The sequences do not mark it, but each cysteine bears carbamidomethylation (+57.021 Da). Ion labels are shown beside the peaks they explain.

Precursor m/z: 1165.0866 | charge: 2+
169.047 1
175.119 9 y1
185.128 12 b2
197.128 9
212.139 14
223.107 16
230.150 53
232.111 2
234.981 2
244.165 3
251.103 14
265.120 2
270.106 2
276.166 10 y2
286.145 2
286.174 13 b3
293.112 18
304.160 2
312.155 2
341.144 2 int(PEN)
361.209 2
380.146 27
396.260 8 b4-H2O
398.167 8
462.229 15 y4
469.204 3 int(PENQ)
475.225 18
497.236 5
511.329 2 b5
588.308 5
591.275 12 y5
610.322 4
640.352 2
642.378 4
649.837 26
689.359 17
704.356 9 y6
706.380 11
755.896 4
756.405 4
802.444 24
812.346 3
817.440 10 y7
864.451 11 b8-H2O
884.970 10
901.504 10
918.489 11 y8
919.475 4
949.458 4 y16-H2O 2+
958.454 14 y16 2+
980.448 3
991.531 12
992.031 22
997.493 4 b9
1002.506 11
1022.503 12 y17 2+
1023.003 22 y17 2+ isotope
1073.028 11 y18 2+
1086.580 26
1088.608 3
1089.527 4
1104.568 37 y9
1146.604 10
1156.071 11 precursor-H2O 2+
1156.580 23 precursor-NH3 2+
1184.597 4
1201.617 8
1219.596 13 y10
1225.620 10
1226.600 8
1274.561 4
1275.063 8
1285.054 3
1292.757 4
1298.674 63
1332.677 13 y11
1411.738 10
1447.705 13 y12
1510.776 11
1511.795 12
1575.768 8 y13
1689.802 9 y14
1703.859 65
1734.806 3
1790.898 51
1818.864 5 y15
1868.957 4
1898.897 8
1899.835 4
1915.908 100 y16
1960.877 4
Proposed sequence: ALTKPENQDIDWTLLEGETR
P(correct): 99%
Modifications: none
Formula: C101H161N27O36
Theoretical neutral mass: 2328.1598 Da
Precursor mass error: -0.5 ppm
Matched intensity: 38%
Organism: Homo sapiens
Neutral mass: 2328.159 Da
Stretches of unproven order: A1-L2, G17-E18

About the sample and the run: Organism of origin: Homo sapiens. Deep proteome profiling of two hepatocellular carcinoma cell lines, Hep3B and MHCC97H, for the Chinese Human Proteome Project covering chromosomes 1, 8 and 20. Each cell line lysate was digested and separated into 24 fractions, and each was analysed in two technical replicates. Fragmentation type: HCD.